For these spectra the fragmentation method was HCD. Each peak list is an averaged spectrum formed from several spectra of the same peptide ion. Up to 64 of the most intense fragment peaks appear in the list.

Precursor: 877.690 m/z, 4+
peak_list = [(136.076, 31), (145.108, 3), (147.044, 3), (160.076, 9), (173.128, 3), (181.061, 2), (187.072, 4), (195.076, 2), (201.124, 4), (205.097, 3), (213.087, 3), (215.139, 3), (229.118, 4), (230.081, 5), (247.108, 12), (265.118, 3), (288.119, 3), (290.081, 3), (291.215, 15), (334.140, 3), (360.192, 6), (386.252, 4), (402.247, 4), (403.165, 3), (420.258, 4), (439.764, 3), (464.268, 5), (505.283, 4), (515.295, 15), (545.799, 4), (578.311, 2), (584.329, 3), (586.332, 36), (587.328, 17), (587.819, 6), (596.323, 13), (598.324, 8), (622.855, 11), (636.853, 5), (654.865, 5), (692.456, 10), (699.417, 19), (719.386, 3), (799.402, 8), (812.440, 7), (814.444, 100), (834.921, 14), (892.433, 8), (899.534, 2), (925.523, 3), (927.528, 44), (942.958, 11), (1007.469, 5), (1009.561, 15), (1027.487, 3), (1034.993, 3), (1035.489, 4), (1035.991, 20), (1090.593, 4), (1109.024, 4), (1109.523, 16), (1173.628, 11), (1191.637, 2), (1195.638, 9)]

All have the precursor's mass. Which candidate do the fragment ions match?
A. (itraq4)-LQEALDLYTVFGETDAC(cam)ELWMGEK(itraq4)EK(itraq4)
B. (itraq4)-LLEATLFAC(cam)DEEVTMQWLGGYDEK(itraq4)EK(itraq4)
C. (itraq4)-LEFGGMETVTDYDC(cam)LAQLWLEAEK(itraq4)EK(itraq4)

It's A: (itraq4)-LQEALDLYTVFGETDAC(cam)ELWMGEK(itraq4)EK(itraq4). b and y ion matches: 24 for A, 3 for B and 3 for C.

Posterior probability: 0.99
Peak identities:
136.076 → imm Y
145.108 → cleaved tag
173.128 → int(TV-CO)
187.072 → int(GE)
201.124 → int(TV)
205.097 → int(FG)
229.118 → int(LD)
247.108 → int(YT-H2O)
265.118 → int(YT)
288.119 → int(GET)
290.081 → int(C(cam)E)
291.215 → y1+
334.140 → int(FGE)
386.252 → b2+
402.247 → y2-H2O+
403.165 → int(C(cam)EL)
420.258 → y2+
439.764 → y5++
505.283 → y6++
515.295 → b3+
586.332 → b4+
587.328 → b4+ isotope
598.324 → y7++
654.865 → y8++
692.456 → y3+
699.417 → b5+
719.386 → y9++
799.402 → y10++
814.444 → b6+
834.921 → y11++
892.433 → y12++
899.534 → a7+
927.528 → b7+
942.958 → y13++
1009.561 → y6+
1035.991 → y15++
1090.593 → b8+
1109.523 → y16++
1173.628 → b9-H2O+
1191.637 → b9+
1195.638 → y7+